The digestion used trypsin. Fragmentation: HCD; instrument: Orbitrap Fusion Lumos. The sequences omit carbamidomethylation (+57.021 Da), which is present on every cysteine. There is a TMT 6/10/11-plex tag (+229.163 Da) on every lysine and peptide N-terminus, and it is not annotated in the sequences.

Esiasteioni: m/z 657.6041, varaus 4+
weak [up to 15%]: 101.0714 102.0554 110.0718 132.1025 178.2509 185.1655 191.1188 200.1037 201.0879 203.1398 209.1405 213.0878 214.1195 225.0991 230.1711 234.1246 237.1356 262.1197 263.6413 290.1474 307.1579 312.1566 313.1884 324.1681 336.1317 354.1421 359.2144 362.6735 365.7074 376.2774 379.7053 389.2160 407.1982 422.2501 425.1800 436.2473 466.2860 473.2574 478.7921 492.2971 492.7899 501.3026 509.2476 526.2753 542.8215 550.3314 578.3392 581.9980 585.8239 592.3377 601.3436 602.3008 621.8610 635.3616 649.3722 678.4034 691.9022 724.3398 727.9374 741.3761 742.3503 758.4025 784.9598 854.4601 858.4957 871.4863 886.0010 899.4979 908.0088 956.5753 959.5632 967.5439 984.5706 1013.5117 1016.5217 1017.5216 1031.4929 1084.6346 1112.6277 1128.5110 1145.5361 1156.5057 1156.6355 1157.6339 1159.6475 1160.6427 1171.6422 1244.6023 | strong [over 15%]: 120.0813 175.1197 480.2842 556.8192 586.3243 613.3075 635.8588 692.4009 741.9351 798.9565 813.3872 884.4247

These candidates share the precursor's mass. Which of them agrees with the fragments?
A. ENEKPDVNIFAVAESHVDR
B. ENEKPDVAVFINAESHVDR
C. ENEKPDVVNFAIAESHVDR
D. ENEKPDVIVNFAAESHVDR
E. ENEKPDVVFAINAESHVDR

Option D, ENEKPDVIVNFAAESHVDR.

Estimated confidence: almost certain, 99%
Ions assigned:
586.3243  b6²⁺
692.4009  b8²⁺
635.8588  b7²⁺
798.9565  b10²⁺
813.3872  y7
480.2842  b4²⁺
120.0813  imm(F)
741.9351  b9²⁺
884.4247  y8
613.3075  y5
175.1197  y1
742.3503  y6
1145.5361  y10
230.1711  tag ion
213.0878  internal PD
1031.4929  y9
389.2160  y3
110.0718  imm(H)
526.2753  y4
225.0991  internal SH
263.6413  y4²⁺
290.1474  y2
602.3008  b3
312.1566  internal PDV
1244.6023  y11
234.1246  internal NF-CO
724.3398  y6-H2O
473.2574  b2
425.1800  internal AESH
407.1982  y7²⁺
359.2144  b1
307.1579  y5²⁺
201.0879  internal AE
1128.5110  y10-NH3
237.1356  internal HV
214.1195  internal VN
1171.6422  b6
362.6735  y6-H2O²⁺
209.1405  internal HV-CO
336.1317  internal ESH-H2O
262.1197  internal NF
959.5632  b4
102.0554  imm(E)
324.1681  internal SHV
509.2476  y4-NH3
908.0088  b12²⁺
354.1421  internal ESH
899.4979  b12-NH3²⁺